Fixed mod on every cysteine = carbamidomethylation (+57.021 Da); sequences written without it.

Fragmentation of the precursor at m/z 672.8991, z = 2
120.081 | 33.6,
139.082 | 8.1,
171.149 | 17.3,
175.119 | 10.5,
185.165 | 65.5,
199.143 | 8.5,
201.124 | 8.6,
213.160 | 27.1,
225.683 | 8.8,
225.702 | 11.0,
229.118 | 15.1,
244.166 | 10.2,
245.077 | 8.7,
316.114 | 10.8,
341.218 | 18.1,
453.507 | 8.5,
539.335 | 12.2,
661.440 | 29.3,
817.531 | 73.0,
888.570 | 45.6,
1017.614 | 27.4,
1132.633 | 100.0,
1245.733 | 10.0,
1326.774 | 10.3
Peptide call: VLDEAGVILLFR
Confidence in the match: almost certain
Elemental formula: C63H105N15O17 | Theoretical neutral mass: 1343.7813 Da | Share of listed intensity explained: 84% | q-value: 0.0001 | Species: Solanum lycopersicum | Neutral mass: 1343.784 Da | Order not shown by the fragments: G6-V7, I8-F11
Annotation: 1132.633 (y10) | 817.531 (y7) | 185.165 (a2) | 888.570 (y8) | 120.081 (imm. F) | 661.440 (y5) | 1017.614 (y9) | 213.160 (b2) | 341.218 (int. AGVI) | 229.118 (int. LD) | 316.114 (int. DEA) | 175.119 (y1) | 1245.733 (y11) | 245.077 (int. DE) | 201.124 (int. LD-CO)

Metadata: Sample organism: Solanum lycopersicum. Conditions of this sample: strain: Micro-Tom; material: stamens from 10 mm floral buds. Proteins were proteolysed with trypsin. Acquisition instrument: Q Exactive.